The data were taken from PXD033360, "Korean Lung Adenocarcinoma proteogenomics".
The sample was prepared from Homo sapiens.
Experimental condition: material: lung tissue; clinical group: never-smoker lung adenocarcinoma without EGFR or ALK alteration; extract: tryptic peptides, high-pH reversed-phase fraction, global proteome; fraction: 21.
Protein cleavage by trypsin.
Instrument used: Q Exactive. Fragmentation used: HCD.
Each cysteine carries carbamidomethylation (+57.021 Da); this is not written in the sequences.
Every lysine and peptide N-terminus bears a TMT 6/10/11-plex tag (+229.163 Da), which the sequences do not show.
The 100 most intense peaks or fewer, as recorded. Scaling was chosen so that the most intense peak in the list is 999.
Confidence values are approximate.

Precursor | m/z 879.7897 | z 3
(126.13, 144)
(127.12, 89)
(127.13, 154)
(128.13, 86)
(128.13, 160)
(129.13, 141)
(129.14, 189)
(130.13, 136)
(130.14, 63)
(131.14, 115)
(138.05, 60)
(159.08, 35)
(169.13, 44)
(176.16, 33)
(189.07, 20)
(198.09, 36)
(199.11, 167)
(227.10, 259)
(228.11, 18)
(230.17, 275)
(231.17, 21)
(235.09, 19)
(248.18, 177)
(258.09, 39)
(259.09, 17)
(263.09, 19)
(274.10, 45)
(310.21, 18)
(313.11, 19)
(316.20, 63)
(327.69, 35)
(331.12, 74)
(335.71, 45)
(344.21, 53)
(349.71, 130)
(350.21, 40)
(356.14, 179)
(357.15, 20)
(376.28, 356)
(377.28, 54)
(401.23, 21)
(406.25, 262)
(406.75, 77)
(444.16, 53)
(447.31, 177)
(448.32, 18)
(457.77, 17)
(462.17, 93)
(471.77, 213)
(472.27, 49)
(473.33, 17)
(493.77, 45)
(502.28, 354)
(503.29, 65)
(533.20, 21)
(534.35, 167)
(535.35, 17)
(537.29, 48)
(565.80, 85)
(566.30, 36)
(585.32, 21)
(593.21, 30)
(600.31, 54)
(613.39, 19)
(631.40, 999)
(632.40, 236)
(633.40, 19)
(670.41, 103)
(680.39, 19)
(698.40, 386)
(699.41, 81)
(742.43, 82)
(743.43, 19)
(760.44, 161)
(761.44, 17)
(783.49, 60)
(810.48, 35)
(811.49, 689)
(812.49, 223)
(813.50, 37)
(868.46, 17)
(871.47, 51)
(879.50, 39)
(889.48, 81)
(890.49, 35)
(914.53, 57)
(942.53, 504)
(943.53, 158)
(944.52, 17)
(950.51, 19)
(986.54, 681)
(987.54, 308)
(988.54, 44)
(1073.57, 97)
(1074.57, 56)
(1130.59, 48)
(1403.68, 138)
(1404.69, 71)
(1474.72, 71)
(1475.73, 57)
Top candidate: NGM(ox)TLLMMGSADALPEEPSAK
Estimated confidence: tentative, 50%
Other contenders: NGMTLLM(ox)MGSADALPEEPSAK, doubtful, 20%; NGMTLLMM(ox)GSADALPEEPSAK, doubtful, 15%; NGTM(ox)LLMMGSADALPEEPSAK, doubtful, 5%
Precursor neutral mass: 2636.347 Da
Assignments (best match): 376.28: y1 | 447.31: y2 | 534.35: y3 | 631.40: y4 | 316.20: y4^2+ | 760.44: y5 | 889.48: y6 | 986.54: y7 | 493.77: y7^2+ | 344.21: b1 | 401.23: b2 | 613.39: y4-H2O | 742.43: y5-H2O | 871.47: y6-H2O | 585.32: b4-CH4SO | 698.40: b5-CH4SO | 811.49: b6-CH4SO | 942.53: b7-CH4SO | 1073.57: b8-CH4SO | 1130.59: b9-CH4SO | 1403.68: b12-CH4SO | 1474.72: b13-CH4SO | 274.10: internal SAD | 331.12: internal GSAD | 356.14: internal PEE | 230.17: tag ion | 126.13: reporter ion | 127.12: reporter ion | 127.13: reporter ion | 128.13: reporter ion | 128.13: reporter ion | 129.13: reporter ion | 129.14: reporter ion | 130.13: reporter ion | 130.14: reporter ion | 131.14: reporter ion | 231.17: tag ion isotope | 357.15: internal PEE isotope | 377.28: y1 isotope | 448.32: y2 isotope | 535.35: y3 isotope | 632.40: y4 isotope | 633.40: y4 2nd isotope | 699.41: b5-CH4SO isotope | 743.43: y5-H2O isotope | 761.44: y5 isotope | 812.49: b6-CH4SO isotope | 813.50: b6-CH4SO 2nd isotope | 890.49: y6 isotope | 943.53: b7-CH4SO isotope | 944.52: b7-CH4SO 2nd isotope | 987.54: y7 isotope | 988.54: y7 2nd isotope | 1074.57: b8-CH4SO isotope | 1404.69: b12-CH4SO isotope | 1475.73: b13-CH4SO isotope